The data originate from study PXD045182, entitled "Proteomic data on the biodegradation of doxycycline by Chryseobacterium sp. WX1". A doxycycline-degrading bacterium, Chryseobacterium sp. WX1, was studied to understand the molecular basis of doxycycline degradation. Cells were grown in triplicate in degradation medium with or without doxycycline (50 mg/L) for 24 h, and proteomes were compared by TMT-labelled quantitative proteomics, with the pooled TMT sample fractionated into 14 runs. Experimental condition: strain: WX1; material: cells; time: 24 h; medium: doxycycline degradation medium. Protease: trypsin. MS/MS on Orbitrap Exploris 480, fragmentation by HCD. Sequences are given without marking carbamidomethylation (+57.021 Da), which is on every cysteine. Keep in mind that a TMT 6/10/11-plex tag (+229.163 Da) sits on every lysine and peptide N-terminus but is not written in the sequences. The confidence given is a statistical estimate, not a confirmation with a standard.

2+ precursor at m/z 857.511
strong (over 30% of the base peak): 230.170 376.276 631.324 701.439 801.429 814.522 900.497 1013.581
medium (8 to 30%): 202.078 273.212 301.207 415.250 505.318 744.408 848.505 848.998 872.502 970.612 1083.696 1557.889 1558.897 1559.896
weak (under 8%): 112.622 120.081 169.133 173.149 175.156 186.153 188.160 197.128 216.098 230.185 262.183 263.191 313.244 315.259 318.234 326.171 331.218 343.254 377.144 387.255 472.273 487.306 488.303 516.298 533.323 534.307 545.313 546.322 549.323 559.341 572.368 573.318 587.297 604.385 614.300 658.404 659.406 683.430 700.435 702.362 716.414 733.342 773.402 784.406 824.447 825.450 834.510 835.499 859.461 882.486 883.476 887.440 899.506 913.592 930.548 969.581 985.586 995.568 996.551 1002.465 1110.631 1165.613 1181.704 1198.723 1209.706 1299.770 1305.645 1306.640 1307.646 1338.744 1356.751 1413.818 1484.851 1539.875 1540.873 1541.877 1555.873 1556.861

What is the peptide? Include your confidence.
- ANTDLGVLPVEK [firm]

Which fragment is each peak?
* 169.133 = internal PV-CO
* 197.128 = internal PV
* 216.098 = internal NT
* 230.170 = whole tag
* 273.212 = a1
* 301.207 = b1
* 326.171 = internal PVE
* 376.276 = y1
* 387.255 = a2
* 415.250 = b2
* 487.306 = y2-H2O
* 488.303 = a3
* 505.318 = y2
* 516.298 = b3
* 604.385 = y3
* 614.300 = b4-NH3
* 631.324 = b4
* 683.430 = y4-H2O
* 701.439 = y4
* 716.414 = a5
* 744.408 = b5
* 784.406 = b6-NH3
* 801.429 = b6
* 814.522 = y5
* 848.505 = p-H2O²⁺
* 848.998 = p-NH3²⁺
* 872.502 = a7
* 882.486 = b7-H2O
* 883.476 = b7-NH3
* 900.497 = b7
* 913.592 = y6
* 970.612 = y7
* 985.586 = a8
* 995.568 = b8-H2O
* 996.551 = b8-NH3
* 1013.581 = b8
* 1083.696 = y8
* 1110.631 = b9
* 1181.704 = y9-NH3
* 1198.723 = y9
* 1209.706 = b10
* 1299.770 = y10
* 1338.744 = b11
* 1413.818 = y11

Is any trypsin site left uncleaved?
Zero missed sites.

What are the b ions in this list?
b1, b2, b3, b4, b5, b6, b7, b8, b9, b10 and b11.

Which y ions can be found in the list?
y1, y2, y3, y4, y5, y6, y7, y8, y9, y10 and y11.